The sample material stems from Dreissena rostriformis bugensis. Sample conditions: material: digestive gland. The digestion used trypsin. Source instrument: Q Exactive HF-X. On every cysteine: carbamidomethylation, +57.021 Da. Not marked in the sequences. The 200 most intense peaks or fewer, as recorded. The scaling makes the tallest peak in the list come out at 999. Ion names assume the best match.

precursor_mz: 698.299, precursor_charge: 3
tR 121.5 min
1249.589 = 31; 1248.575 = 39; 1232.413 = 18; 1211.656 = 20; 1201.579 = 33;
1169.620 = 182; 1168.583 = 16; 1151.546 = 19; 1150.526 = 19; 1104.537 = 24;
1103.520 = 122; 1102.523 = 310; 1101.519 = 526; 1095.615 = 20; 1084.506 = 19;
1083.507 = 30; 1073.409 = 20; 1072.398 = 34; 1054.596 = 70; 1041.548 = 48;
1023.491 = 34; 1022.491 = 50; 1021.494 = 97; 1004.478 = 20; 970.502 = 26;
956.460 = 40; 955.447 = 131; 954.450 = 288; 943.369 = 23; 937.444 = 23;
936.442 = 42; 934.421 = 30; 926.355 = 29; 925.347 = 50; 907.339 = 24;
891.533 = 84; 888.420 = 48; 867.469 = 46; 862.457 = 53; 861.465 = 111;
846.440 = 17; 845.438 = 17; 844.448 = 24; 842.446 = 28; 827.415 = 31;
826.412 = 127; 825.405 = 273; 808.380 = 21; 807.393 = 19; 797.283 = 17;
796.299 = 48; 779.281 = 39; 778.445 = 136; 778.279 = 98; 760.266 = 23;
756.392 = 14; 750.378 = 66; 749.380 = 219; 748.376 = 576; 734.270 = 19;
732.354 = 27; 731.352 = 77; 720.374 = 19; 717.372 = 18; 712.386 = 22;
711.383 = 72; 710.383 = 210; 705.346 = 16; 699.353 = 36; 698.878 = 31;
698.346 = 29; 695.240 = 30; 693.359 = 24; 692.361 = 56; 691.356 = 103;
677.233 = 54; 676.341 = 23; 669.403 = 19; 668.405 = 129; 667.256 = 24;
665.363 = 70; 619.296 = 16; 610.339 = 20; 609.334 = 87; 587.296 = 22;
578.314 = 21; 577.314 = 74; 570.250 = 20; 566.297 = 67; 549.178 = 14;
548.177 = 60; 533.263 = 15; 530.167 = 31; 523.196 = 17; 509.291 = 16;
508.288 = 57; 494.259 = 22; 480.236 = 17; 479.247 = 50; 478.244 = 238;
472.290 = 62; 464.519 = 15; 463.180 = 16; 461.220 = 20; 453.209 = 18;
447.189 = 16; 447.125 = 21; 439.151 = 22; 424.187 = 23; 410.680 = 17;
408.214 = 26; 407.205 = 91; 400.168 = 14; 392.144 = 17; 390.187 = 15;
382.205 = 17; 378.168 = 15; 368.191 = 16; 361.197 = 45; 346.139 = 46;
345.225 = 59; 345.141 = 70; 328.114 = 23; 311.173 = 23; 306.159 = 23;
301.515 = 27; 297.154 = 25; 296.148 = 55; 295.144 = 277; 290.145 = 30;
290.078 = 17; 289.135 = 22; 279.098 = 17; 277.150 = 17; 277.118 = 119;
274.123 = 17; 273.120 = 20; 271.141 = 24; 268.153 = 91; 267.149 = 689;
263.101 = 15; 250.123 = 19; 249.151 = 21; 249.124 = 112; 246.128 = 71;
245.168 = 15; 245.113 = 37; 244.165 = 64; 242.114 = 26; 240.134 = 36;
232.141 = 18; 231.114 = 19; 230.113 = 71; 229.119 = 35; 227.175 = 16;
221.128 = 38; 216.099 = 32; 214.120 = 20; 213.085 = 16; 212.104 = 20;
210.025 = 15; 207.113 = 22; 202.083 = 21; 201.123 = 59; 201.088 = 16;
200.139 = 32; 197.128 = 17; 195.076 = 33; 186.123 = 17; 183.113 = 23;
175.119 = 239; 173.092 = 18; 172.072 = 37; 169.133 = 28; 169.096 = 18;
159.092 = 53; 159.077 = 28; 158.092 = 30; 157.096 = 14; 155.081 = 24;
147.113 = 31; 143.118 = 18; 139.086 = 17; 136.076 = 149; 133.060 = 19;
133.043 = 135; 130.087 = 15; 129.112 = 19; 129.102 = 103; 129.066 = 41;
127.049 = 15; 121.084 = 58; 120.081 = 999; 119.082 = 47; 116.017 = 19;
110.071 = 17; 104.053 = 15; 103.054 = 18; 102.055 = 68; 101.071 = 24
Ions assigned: 175.119: y_1, 306.159: y_2, 407.205: y_3, 478.244: y_4, 577.314: y_5, 691.356: y_6, 748.376: y_7, 861.465: y_8, 1021.494: y_9, 1150.526: y_10, 159.077: b_2, 216.099: b_3, 273.120: b_4, 548.177: b_6, 695.240: b_7, 796.299: b_8, 943.369: b_9, 1072.398: b_10, 1232.413: b_11, 158.092: y_1-NH3, 289.135: y_2-NH3, 390.187: y_3-NH3, 461.220: y_4-NH3, 731.352: y_7-NH3, 844.448: y_8-NH3, 1004.478: y_9-NH3, 530.167: b_6-H2O, 677.233: b_7-H2O, 778.279: b_8-H2O, 925.347: b_9-H2O, 172.072: internal GGG, 271.141: internal GNV, 378.168: internal TFE, 102.055: E immonium, 104.053: M immonium, 120.081: F immonium, 129.112: R immonium, 133.043: C(cam) immonium, 121.084: F immonium M+1, 479.247: y_4 M+1, 549.178: b_6 M+1, 578.314: y_5 M+1, 692.361: y_6 M+1, 693.359: y_6 M+2, 732.354: y_7-NH3 M+1, 749.380: y_7 M+1, 750.378: y_7 M+2, 779.281: b_8-H2O M+1, 926.355: b_9-H2O M+1, 1022.491: y_9 M+1, 1023.491: y_9 M+2, 1073.409: b_10 M+1
Sequence: TGGGCDFTFECIGNVATMR
Assignment confidence: 0.99
PTMs: only the fixed ones; Calculated monoisotopic mass: 2091.8812 Da; Intensity explained: 36%; Protein match: S-(hydroxymethyl)glutathione dehydrogenase (DPMN_032745, A0A9D4M778); Residues: 260-278; Residues the ladder does not order: T1-G2, C5-D6